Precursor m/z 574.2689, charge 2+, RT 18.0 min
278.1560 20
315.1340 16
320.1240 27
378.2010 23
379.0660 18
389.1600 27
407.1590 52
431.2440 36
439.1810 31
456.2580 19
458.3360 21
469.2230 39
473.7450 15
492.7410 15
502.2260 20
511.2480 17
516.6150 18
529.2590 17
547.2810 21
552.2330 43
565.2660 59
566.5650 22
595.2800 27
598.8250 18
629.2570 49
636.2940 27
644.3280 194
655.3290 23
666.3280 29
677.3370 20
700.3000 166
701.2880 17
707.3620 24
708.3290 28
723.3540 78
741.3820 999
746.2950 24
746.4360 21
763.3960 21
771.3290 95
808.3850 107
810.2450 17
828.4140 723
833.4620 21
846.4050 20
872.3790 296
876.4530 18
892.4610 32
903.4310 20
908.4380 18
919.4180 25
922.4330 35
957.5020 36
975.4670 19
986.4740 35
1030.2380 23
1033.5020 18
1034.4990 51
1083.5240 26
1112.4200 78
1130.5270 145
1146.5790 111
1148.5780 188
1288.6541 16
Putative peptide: DGFSPPEDGVK (very high, 99%)
Modified residues: none | Formula: C50H74N12O19 | Monoisotopic mass: 1146.5193 Da | Precursor error: +3.4 ppm | Explained intensity: 47% | Measured neutral mass: 1146.523 Da | Stretches of unproven order: D1-F3, E7-K11
Annotation: b3 at 320.1240 | b4 at 407.1590 | int. PPED at 439.1810 | y5-H2O at 529.2590 | y5 at 547.2810 | parent-H2O++ at 565.2660 | y6 at 644.3280 | y7 at 741.3820 | y8 at 828.4140
Likely also present: YLTAAC(+57.02)M(+15.99)FR/2 at m/z 574.77, with y3 at 469.2230 | y4 at 629.2570 | y6 at 771.3290 | y7 at 872.3790

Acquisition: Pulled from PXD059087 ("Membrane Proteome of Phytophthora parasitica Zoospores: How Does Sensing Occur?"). In terms of species, the sample is from Phytophthora nicotianae. Flagella and cell bodies separated, membrane proteins enriched (Mem-PER kit), SDS-PAGE gel bands trypsin-digested, C18 desalted; nanoElute C18 Aurora column, timsTOF Pro, positive DDA-PASEF, PEAKS label-free quantification. The sample: material: zoospore flagella membrane fraction; time: zoospore stage; medium: V8 liquid medium, then 2% water agar for 7 days, zoospores released in water; extract: membrane-enriched (Mem-PER), SDS-PAGE gel band in-gel tryptic digest. Protease: trypsin. Spectra were acquired on timsTOF Pro.